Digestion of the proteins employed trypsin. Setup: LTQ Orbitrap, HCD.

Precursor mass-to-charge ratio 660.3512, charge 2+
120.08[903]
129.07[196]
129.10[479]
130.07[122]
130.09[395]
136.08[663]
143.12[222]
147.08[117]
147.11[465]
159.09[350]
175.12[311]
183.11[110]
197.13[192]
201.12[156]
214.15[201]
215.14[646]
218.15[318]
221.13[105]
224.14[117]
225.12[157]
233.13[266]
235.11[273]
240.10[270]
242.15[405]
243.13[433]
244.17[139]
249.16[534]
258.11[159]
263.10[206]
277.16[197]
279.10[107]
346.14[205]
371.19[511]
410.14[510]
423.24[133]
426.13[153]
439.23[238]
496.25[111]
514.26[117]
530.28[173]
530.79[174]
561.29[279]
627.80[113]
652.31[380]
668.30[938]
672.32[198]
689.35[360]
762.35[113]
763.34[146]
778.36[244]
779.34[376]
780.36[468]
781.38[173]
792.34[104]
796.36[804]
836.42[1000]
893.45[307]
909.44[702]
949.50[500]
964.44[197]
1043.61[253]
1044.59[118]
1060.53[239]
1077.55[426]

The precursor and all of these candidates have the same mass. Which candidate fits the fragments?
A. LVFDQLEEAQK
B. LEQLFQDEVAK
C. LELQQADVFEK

B, which is LEQLFQDEVAK.

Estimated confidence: very likely, 90%
Annotation:
y7 836.42
imm(F) 120.08
a2 215.14
b3 371.19
y8 949.50
y1-H2O 129.10
y1 147.11
b2 243.13
y9 1077.55
y1-NH3 130.09
y6 689.35
y2 218.15
y5 561.29
y9-NH3 1060.53
y6-NH3 672.32
y9-H2O(2+) iso1 530.79
y9-H2O(2+) 530.28
b2-H2O 225.12
y2-NH3 201.12